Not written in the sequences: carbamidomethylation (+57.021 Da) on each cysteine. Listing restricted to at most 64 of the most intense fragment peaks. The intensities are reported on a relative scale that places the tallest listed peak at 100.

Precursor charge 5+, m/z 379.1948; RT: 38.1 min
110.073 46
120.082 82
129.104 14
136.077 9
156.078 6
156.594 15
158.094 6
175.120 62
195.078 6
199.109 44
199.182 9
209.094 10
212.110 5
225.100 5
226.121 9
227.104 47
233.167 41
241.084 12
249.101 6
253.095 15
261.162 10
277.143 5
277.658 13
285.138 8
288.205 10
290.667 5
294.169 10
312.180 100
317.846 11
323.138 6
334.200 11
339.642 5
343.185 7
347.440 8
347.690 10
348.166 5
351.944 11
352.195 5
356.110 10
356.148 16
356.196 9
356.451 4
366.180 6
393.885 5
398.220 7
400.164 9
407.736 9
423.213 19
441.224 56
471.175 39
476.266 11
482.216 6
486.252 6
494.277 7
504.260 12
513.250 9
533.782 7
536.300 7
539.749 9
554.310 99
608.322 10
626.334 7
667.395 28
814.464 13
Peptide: PEEDNKIDHFILEHR - confident, 99%
Molecular formula: C83H126N24O27
Theoretical neutral mass: 1890.9224 Da
Precursor error: +8.0 ppm
Explained intensity: 81%
Backbone bonds with an ion: 12 of 14
Residues whose order the peaks leave open: P1-E2, N5-K6
Interpreted peaks:
110.07,imm. H
120.08,imm. F
156.59,y2++
158.09,y1-NH3
175.12,y1
199.11,a2
209.09,b2-H2O
212.11,y3-H2O++
225.10,DH-CO internal
227.10,b2
233.17,FI-CO internal
253.10,DH internal
261.16,FI internal
277.66,y4++
285.14,HF internal
294.17,y2-H2O
312.18,y2
317.85,y7+++
334.20,y5++
356.15,b3
366.18,IDH internal
393.89,y9+++
398.22,HFI internal
400.16,DHF internal
407.74,y6++
423.21,y3-H2O
441.22,y3
471.18,b4
476.27,y7++
494.28,KIDH internal
513.25,IDHF internal
533.78,y8++
536.30,y4-H2O
539.75,b9++
554.31,y4
667.40,y5
814.46,y6

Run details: Sample species: Homo sapiens. The method of fragmentation was HCD.